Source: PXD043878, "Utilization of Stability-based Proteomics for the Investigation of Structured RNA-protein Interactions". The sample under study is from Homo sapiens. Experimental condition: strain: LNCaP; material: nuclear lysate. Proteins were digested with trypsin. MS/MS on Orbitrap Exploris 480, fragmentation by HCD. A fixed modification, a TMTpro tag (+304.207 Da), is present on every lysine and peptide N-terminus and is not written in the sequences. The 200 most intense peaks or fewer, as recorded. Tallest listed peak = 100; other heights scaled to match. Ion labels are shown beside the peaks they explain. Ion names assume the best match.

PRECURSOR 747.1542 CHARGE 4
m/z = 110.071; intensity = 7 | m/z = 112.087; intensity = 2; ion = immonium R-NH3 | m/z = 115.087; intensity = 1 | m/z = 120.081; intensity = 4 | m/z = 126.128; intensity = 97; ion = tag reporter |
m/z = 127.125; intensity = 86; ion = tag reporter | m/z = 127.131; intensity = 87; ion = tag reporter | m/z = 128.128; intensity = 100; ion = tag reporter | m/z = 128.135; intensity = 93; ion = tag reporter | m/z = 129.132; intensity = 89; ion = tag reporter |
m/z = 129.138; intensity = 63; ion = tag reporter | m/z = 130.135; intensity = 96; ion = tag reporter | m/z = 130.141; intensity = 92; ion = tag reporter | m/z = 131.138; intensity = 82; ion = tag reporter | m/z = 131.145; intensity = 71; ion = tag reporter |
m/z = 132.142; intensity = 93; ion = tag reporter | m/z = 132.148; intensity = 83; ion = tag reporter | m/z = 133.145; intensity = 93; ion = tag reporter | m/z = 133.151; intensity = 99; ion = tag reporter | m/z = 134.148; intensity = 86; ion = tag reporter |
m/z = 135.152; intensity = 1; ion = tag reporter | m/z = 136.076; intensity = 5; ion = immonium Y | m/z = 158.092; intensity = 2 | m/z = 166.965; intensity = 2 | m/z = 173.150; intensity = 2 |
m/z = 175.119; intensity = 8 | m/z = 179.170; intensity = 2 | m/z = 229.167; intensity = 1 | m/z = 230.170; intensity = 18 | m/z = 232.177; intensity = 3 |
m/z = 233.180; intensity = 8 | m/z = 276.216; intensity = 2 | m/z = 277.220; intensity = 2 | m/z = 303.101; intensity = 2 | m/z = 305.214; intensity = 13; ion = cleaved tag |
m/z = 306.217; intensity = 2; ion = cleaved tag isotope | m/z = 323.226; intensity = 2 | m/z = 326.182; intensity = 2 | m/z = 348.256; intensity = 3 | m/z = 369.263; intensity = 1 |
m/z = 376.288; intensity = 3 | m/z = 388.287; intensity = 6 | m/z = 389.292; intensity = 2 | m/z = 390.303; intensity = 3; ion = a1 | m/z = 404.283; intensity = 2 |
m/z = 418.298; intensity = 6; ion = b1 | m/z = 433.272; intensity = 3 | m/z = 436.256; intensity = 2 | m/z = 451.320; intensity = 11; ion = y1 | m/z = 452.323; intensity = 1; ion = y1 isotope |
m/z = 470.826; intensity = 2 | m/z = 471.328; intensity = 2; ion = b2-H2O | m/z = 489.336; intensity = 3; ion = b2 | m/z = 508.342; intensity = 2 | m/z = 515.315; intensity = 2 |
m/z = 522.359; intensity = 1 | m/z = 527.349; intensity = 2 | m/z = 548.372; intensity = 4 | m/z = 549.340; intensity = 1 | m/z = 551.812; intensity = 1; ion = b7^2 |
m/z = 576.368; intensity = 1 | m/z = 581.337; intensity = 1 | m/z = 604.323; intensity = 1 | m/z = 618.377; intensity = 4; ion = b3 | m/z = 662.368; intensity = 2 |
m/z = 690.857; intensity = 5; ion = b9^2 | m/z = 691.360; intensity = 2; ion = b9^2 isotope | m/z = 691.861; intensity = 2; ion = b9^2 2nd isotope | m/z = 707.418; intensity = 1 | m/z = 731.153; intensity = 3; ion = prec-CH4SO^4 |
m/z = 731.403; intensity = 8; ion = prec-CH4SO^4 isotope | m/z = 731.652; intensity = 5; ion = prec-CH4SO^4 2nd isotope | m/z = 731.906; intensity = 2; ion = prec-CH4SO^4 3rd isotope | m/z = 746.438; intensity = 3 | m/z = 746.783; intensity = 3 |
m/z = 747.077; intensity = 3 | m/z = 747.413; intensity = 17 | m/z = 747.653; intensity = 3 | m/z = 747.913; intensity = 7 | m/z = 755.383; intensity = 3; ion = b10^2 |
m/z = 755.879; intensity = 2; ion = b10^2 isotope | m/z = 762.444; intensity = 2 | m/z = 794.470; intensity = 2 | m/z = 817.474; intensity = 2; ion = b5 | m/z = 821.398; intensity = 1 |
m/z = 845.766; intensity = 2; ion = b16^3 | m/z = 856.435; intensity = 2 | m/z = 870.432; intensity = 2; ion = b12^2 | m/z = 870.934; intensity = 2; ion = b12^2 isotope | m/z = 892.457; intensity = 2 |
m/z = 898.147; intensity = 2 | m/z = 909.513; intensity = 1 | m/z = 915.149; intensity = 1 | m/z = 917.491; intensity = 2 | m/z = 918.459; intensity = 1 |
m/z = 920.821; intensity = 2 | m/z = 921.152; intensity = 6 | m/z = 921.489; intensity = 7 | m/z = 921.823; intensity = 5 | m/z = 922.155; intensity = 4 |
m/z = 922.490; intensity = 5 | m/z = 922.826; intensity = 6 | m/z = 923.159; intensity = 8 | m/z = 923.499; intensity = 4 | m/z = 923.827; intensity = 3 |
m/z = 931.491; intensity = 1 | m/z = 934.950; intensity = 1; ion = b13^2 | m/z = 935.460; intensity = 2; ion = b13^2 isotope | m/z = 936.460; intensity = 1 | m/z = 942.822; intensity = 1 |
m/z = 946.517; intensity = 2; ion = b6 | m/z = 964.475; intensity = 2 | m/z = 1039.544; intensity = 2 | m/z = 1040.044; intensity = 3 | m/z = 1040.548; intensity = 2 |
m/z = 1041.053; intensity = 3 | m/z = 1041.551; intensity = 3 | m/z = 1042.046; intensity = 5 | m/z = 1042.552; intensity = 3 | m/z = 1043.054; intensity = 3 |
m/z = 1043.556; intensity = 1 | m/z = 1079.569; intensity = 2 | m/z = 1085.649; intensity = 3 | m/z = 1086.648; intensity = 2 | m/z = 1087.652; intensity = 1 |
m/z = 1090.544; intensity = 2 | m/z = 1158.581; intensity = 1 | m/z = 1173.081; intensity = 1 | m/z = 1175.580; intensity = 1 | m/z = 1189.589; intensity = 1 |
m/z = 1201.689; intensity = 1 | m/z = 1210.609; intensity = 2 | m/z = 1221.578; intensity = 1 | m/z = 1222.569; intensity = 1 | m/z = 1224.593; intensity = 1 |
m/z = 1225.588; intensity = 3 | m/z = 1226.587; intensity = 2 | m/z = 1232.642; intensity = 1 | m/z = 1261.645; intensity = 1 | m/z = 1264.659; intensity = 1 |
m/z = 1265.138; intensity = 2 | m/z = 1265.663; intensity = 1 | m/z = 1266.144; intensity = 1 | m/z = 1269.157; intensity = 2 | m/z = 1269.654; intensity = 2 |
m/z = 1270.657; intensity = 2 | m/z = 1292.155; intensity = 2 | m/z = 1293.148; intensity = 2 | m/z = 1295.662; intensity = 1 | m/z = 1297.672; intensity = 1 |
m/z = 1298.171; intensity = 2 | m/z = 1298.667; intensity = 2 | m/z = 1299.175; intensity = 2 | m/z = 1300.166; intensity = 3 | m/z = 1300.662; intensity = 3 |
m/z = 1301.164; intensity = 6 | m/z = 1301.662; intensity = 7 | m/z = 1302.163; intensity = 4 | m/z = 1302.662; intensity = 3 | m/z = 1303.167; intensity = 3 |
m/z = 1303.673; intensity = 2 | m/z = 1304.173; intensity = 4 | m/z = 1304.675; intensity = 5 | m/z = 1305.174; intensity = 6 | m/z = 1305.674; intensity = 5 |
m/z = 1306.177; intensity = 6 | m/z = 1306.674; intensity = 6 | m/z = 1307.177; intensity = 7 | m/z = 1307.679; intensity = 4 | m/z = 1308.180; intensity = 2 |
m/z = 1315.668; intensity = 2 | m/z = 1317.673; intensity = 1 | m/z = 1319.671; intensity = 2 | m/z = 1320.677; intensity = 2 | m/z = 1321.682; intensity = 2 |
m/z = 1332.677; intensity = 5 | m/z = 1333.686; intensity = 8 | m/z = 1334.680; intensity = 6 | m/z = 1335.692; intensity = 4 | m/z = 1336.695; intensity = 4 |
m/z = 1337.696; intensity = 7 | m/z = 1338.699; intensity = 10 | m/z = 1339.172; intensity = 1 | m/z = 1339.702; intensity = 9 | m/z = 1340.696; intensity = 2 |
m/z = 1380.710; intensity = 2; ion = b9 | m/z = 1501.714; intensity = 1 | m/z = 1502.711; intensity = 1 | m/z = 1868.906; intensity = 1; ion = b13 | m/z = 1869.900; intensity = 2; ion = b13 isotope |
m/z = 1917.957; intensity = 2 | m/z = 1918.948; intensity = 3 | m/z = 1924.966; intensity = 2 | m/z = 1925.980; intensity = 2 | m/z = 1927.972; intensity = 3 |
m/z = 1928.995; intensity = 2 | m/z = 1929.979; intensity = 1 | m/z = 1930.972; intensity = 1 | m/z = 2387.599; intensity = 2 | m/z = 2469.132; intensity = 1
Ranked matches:
1. LAEQAERYDEMVESM(+15.99)KK: 0.95
PTMs: oxidation on M15; Calculated mass: 2984.5769 Da; Mass error: +3.6 ppm; Matched intensity: 77%; Bonds covered: 11 of 16; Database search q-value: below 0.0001; Source protein: 14-3-3 protein epsilon (YWHAE, P62258); Protein's organism: Homo sapiens; Observed mass: 2984.588 Da